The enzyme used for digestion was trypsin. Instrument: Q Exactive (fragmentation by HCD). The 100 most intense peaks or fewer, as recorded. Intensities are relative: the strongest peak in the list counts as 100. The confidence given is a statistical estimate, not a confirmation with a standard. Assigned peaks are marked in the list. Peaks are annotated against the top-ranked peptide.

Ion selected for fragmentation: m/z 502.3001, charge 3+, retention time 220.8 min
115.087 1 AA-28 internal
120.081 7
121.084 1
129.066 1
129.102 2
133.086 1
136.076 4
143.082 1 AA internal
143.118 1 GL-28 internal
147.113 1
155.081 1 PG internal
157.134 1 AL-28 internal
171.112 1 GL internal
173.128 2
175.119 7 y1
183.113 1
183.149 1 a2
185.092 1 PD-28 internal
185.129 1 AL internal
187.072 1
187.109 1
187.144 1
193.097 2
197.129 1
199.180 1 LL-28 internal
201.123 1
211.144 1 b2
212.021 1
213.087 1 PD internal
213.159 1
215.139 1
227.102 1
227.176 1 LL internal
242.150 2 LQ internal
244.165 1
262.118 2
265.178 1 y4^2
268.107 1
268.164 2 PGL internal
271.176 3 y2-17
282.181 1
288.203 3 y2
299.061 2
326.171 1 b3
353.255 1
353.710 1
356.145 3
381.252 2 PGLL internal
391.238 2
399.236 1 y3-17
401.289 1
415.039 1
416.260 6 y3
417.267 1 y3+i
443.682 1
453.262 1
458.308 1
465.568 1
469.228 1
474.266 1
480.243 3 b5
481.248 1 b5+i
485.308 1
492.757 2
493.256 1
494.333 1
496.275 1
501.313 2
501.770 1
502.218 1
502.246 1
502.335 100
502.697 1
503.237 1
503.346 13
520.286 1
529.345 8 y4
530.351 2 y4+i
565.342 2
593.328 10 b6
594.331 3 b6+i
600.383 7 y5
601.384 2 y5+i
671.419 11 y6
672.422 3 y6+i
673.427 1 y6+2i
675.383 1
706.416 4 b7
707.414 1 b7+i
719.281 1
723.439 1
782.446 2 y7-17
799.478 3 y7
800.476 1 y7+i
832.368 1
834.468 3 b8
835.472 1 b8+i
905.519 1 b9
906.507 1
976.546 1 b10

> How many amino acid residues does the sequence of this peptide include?
Number of residues: 14.

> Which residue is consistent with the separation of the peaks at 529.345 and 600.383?
gap=71.038; residue=alanine (A); residue mass=71.037

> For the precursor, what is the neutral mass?
Using (m/z − 1.00728) × 3, the mass is 1503.878 Da.

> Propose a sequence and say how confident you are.
1) LPDPGLLQAALQLR	99%